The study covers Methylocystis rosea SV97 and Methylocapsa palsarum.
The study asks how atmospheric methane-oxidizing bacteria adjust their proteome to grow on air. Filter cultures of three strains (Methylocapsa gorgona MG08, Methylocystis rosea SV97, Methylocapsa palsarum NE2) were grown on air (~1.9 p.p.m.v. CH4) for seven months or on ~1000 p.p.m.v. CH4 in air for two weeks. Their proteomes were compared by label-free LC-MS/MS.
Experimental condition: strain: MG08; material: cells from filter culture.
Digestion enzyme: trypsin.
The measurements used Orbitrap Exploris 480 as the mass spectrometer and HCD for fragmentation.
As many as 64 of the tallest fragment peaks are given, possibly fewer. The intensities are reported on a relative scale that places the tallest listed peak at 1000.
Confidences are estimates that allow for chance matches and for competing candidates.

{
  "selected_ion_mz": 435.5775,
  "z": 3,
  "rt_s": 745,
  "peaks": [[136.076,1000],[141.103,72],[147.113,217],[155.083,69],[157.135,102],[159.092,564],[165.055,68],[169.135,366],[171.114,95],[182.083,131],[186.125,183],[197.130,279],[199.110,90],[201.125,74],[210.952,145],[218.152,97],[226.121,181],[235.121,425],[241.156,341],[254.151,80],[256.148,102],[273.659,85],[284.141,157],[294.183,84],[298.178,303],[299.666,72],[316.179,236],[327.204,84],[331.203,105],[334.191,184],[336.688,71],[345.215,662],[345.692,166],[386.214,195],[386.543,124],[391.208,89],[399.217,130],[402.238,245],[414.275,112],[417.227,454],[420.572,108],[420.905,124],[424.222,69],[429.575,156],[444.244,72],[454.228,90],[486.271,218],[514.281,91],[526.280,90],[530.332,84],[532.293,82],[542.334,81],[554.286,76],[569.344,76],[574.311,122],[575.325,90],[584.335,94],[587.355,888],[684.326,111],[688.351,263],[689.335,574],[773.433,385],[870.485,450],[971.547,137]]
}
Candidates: {"HPVTPWGK[Carbamidomethyl]PTK": "likely"}
Neutral mass: 1303.711 Da
Peak assignments:
y1+: 147.113
imm. W: 159.092
PV-CO internal: 169.135
TP-CO internal: 171.114
PV internal: 197.130
TP internal: 199.110
VT internal: 201.125
b2+: 235.121
PW-CO internal: 256.148
PW internal: 284.141
y5++: 294.183
PVT internal: 298.178
b3-H2O+: 316.179
y3-H2O+: 327.204
b3+: 334.191
y3+: 345.215
b4-H2O+: 417.227
precursor-H2O+++: 429.575
y8++: 486.271
b5-H2O+: 514.281
PWGK[Carbamidomethyl] internal: 526.280
y4+: 530.332
b5+: 532.293
y5-H2O+: 569.344
y10-H2O++: 575.325
y10++: 584.335
y5+: 587.355
y6+: 773.433
y7+: 870.485
y8+: 971.547